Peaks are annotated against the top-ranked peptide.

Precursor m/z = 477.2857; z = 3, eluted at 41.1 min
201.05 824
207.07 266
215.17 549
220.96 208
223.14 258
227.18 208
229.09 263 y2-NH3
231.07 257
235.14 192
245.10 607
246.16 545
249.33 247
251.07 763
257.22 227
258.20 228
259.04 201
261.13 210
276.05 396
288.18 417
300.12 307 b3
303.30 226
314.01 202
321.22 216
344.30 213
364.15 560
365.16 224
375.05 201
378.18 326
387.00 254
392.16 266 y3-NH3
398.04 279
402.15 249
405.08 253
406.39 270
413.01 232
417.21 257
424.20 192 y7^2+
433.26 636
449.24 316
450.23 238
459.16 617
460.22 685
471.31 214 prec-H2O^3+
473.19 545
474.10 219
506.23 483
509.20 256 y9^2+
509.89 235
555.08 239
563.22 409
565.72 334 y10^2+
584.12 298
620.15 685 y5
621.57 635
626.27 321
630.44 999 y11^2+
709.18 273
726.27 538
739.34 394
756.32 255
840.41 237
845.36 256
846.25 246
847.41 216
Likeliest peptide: AVELGLKVPNYVK
Assignment confidence: 98%
Calculated mass: 1428.8341 Da
Precursor error: +0.9 ppm
Cleavages seen: 5 of 12
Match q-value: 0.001
Source protein: Aconitate hydratase A (citB, P09339)
Taxon: Bacillus subtilis

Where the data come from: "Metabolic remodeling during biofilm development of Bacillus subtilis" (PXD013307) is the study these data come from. The origin of the sample is Bacillus subtilis subsp. subtilis NCIB 3610 = ATCC 6051 = DSM 10. Conditions of this sample: strain: NCIB 3610; material: pellicle biofilm cells; time: 32 h. The sample was digested using trypsin. MS2 fragmentation method: HCD. Fragments were measured at unit resolution, so match them within 0.5 m/z.